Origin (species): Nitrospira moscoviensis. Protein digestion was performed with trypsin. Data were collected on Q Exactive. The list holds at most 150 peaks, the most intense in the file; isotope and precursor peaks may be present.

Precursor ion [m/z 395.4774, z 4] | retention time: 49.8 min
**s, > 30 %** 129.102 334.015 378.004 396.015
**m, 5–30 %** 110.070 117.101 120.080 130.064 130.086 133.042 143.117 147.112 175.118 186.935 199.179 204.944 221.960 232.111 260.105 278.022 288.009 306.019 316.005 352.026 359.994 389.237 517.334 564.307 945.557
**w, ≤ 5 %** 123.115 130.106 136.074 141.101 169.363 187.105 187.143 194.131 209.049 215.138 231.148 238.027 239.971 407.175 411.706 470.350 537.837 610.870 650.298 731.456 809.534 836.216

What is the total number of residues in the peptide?
13 residues.

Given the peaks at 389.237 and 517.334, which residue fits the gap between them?
The spacing of 128.097 matches lysine (K), whose residue mass is 128.095.

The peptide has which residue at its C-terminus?
K, that is, lysine.

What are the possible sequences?
VC[+57.0215]VFKDVTIKIEK
Estimated confidence: secure, 99%

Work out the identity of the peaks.
imm(F) at 120.080; y1-18 at 129.102; y1-17 at 130.086; y1-18 iso1 at 130.106; imm(C(cam)) at 133.042; y1 at 147.112; a2 at 232.111; b2 at 260.105; y3 at 389.237; y4 at 517.334; y10^2 at 610.870; y6 at 731.456; y8 at 945.557

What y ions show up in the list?
y1, y3, y4, y6, y8 and y10.